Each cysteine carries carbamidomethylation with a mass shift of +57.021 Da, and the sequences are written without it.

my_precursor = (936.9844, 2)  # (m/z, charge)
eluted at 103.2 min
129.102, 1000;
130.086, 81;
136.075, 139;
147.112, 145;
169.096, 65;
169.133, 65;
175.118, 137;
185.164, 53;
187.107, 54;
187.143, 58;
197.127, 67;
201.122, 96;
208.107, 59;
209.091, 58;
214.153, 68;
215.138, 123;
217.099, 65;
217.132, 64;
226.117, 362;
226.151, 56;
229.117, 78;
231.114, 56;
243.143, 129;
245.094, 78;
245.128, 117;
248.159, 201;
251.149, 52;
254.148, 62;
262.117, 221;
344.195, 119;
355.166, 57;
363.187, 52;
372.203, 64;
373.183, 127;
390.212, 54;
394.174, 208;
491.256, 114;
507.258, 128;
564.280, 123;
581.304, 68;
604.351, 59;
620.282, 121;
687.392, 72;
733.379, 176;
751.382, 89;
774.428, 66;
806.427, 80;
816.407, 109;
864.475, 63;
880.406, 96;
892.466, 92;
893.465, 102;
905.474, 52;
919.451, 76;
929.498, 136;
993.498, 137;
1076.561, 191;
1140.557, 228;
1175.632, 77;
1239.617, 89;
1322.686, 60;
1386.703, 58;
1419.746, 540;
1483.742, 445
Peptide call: FNKPFVFLM(ox)IEQN(deam)TK, 90% / FNKPFVFLM(ox)IEQ(deam)NTK, 10%
Too few site-determining ions to place the modification firmly.
Modified residues: oxidation on M9 and deamidation on N13; Elemental formula: C88H133N19O24S; Precursor mass error: +2.7 ppm; Share of listed intensity explained: 59%; Bond coverage: 12 of 14; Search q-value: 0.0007; Source protein: Alpha-1-antitrypsin (SERPINA1, P01009); Order taken from the database: F1-N2, E11-Q12
Fragment assignments, taking the likeliest candidate: 129.102 -> y1-18, 130.086 -> y1-17, 147.112 -> y1, 245.094 -> b2-17, 248.159 -> y2, 262.117 -> b2, 344.195 -> internal PFV, 363.187 -> y3, 372.203 -> b3-18, 373.183 -> b3-17, 390.212 -> b3, 507.258 -> internal VFLM(ox), 604.351 -> internal PFVFL, 620.282 -> y5, 733.379 -> y6, 751.382 -> internal PFVFLM(ox), 774.428 -> y13-64(2+), 806.427 -> y13(2+), 816.407 -> y7-64, 880.406 -> y7, 993.498 -> y8, 1076.561 -> y9-64, 1140.557 -> y9, 1175.632 -> y10-64, 1239.617 -> y10, 1386.703 -> y11, 1419.746 -> y12-64, 1483.742 -> y12

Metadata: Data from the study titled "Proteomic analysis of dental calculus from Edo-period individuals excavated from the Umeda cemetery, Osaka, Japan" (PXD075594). Organism: Homo sapiens. Cleaved with trypsin. Recorded with HCD fragmentation (instrument: Q Exactive Plus).